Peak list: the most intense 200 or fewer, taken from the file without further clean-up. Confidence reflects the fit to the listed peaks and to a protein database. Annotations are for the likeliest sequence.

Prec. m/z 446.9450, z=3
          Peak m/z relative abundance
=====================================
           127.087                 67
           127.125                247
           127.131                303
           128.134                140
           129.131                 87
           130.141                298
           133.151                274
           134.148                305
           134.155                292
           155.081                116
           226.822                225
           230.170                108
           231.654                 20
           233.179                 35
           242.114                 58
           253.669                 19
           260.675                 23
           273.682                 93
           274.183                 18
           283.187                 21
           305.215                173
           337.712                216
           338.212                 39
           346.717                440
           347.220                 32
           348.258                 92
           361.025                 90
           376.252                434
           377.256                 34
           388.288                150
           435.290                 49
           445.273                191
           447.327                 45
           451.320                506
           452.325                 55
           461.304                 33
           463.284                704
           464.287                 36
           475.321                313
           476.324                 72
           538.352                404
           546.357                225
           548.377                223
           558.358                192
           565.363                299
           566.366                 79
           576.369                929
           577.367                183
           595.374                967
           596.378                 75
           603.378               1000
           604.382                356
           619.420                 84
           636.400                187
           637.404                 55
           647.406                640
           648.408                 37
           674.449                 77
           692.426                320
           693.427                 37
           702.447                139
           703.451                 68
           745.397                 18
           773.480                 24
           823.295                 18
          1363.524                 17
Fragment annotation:
* 127.087 = int PG-CO
* 127.125 = reporter
* 127.131 = reporter
* 128.134 = reporter
* 129.131 = reporter
* 130.141 = reporter
* 133.151 = reporter
* 134.148 = reporter
* 134.155 = reporter
* 155.081 = int PG
* 242.114 = int PGS
* 260.675 = y2-H2O++
* 305.215 = whole tag
* 337.712 = y4-H2O++
* 338.212 = y4-H2O++ M+1
* 346.717 = y4++
* 347.220 = y4++ M+1
* 348.258 = a1
* 376.252 = b1
* 377.256 = b1 M+1
* 435.290 = a2
* 445.273 = b2-H2O
* 451.320 = y1
* 452.325 = y1 M+1
* 463.284 = b2
* 464.287 = b2 M+1
* 538.352 = y2
* 548.377 = a3
* 558.358 = b3-H2O
* 576.369 = b3
* 577.367 = y3-H2O
* 595.374 = y3
* 596.378 = y3 M+1
* 647.406 = b4
* 648.408 = b4 M+1
* 692.426 = y4
* 693.427 = y4 M+1
Candidates, best first:
1. [TMTpro]-ASLAPGSK[TMTpro]: near certain, 99%
Monoisotopic mass: 1337.8164 Da
Mass error: -2.4 ppm
Cleavages seen: 7 of 7
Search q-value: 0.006
Order not shown by the fragments: none

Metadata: enzyme=trypsin. The instrument was Orbitrap Fusion Lumos.